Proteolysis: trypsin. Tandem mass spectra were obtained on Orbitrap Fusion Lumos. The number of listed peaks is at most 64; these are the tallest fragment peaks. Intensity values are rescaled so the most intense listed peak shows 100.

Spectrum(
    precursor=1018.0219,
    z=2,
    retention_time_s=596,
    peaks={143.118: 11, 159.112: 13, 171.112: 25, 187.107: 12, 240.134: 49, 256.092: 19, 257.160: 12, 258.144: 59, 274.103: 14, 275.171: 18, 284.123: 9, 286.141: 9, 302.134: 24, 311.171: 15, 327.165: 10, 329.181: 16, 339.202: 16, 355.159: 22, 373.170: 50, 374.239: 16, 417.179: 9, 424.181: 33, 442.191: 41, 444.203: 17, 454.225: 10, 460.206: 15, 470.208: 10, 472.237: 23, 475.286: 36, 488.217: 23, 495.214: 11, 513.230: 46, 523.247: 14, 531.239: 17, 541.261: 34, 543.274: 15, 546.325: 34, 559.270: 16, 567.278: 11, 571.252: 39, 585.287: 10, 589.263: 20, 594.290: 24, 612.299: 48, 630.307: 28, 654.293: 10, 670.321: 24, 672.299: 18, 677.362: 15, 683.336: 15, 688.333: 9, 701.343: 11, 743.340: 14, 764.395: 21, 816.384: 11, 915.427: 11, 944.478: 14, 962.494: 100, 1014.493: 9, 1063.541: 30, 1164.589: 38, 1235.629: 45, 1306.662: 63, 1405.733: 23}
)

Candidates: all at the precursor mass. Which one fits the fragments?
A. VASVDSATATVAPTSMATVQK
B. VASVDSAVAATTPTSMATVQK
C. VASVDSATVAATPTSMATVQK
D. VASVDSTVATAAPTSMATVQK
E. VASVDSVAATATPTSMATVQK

Answer B: VASVDSAVAATTPTSMATVQK. Match counts for b and y ions: 13 for A, 17 for B, 14 for C, 11 for D and 14 for E.

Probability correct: 99%
Peaks accounted for:
mz,ion
143.12,a2
159.11,internal SV-CO
171.11,b2
187.11,internal SV
240.13,b3-H2O
256.09,internal DSA-H2O
257.16,y2-H2O
258.14,b3
274.10,internal DSA
275.17,y2
284.12,internal SVD-H2O
286.14,internal PTS
302.13,internal SVD
311.17,internal TVQ-H2O
329.18,internal TVQ
339.20,b4-H2O
373.17,internal ASVD
374.24,y3
417.18,internal PTSM
454.23,b5-H2O
472.24,b5
475.29,y4
488.22,internal PTSMA
541.26,b6-H2O
546.33,y5
559.27,b6
589.26,internal PTSMAT
612.30,b7-H2O
630.31,b7
677.36,y6
764.40,y7
944.48,y9-H2O
962.49,y9
1063.54,y10
1164.59,y11
1235.63,y12
1306.66,y13
1405.73,y14